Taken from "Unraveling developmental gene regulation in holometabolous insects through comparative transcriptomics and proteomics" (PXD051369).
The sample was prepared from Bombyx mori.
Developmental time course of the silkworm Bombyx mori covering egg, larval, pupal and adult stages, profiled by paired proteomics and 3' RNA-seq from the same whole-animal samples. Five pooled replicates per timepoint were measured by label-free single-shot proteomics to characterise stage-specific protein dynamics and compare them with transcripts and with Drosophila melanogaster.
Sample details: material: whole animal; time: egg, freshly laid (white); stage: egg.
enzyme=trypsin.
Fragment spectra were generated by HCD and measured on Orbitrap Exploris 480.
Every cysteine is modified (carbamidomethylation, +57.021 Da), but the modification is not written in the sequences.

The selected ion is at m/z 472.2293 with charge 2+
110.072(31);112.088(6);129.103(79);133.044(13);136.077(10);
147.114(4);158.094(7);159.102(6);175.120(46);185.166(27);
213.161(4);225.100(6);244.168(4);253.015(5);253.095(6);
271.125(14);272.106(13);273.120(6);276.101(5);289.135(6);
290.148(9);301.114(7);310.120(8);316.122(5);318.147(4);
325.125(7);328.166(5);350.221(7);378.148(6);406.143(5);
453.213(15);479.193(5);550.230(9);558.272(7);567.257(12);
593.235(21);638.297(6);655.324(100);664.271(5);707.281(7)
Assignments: {"y(1)+": 175.120, "y(4)+": 558.272, "y(5)+": 655.324, "y(5)++": 328.166, "b(2)+": 289.135, "y(1)-NH3+": 158.094, "y(5)-NH3+": 638.297, "b(2)-H2O+": 271.125, "b(2)-NH3+": 272.106, "a(1)+": 133.044, "internal PGY": 318.147, "imm. R-NH3": 112.088, "imm. Y": 136.077}
Sequence: CKPGYYR - favoured
Precursor neutral mass: 942.444 Da